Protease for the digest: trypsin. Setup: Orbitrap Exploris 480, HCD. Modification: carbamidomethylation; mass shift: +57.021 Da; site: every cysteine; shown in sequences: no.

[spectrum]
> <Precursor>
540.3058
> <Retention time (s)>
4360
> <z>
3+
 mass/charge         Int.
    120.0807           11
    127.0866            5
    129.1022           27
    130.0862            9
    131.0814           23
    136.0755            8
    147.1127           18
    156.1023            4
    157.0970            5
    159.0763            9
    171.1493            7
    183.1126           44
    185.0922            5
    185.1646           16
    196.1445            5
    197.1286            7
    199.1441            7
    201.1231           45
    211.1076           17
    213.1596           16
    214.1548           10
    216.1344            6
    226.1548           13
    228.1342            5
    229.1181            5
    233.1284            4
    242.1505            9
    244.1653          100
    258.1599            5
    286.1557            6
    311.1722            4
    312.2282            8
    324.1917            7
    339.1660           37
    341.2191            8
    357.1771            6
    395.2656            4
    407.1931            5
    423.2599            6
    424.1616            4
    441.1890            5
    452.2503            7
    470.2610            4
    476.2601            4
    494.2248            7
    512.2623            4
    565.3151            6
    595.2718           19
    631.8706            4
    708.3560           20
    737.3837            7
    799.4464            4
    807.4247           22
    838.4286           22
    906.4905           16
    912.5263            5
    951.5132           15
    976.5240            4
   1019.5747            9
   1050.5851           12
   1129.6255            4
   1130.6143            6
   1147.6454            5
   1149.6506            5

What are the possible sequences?
EVQLVVITSKYDPK
Confidence: near certain

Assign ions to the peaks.
ion	m/z
y2+	244.1653
a2+	201.1231
b3-H2O+	339.1660
y1-H2O+	129.1022
y7+	838.4286
y1+	147.1127
b2-H2O+	211.1076
int(LV)	213.1596
int(LV-CO)	185.1646
y8+	951.5132
y2-H2O+	226.1548
y9+	1050.5851
int(QL-CO)	214.1548
y1-NH3+	130.0862
int(QL)	242.1505
imm(Y)	136.0755
int(LVV)	312.2282
int(VQL)	341.2191
y6+	737.3837
int(VV)	199.1441
b4-H2O+	452.2503
int(SKYD)	494.2248
int(VV-CO)	171.1493
b3+	357.1771
int(SK)	216.1344
b2+	229.1181
int(KYD)	407.1931
int(VQ)	228.1342
y10+	1149.6506
y11++	631.8706
b4+	470.2610
y8++	476.2601

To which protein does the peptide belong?
Protein 4.1 homolog isoform X1 (LOC113494423, A0A7E5VJS5), residues 1446 to 1459.

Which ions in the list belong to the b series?
b2, b3 and b4.

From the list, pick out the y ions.
y1, y2, y6, y7, y8, y9, y10 and y11.